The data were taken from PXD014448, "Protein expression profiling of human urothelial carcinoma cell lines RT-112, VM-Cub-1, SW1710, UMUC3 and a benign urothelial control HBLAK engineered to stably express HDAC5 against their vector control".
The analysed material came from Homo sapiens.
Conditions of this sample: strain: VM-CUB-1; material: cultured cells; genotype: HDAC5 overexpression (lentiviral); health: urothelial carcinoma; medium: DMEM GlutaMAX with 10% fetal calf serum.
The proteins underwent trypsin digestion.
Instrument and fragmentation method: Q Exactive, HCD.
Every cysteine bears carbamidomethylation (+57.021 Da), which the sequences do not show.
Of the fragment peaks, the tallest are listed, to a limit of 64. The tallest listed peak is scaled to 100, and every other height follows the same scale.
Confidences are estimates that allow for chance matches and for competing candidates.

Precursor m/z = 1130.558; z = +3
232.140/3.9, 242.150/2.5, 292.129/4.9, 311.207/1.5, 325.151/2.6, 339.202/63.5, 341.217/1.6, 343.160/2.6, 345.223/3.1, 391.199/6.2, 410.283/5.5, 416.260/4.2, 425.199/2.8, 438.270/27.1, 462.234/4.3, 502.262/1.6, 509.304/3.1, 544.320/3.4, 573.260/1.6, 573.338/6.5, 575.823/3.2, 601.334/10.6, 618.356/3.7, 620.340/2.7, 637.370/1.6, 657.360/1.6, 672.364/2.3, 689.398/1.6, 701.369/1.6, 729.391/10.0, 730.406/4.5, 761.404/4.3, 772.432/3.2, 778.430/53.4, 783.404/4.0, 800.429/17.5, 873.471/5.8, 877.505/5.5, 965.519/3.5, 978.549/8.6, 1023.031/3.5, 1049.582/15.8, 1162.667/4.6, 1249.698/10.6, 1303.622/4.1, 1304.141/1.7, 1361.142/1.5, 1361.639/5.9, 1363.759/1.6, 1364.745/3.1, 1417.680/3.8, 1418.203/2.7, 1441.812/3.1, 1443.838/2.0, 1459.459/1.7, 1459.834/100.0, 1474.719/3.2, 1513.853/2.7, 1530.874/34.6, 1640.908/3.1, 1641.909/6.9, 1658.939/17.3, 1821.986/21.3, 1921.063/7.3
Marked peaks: 573.34 -> y4, 1049.58 -> y8, 1249.70 -> y10, 873.47 -> y15^2, 965.52 -> y17^2, 1023.03 -> y18^2, 1303.62 -> y23^2, 1361.14 -> y24^2, 1417.68 -> y25^2, 343.16 -> b3, 657.36 -> y5-NH3, 730.41 -> y12-H2O^2, 325.15 -> b3-H2O, 425.20 -> b4-NH3, 1361.64 -> y24^2 13C
Rank 1: QVDVLIDTCQGDDALPNGLDVTFEVTELRR as its M+1 isotope (confidence 40%); else QVDVLIDTCQ(+0.98)GDDALPNGLDVTFEVTELRR (confidence 40%)
Either deamidation, or the instrument picked a heavier isotope.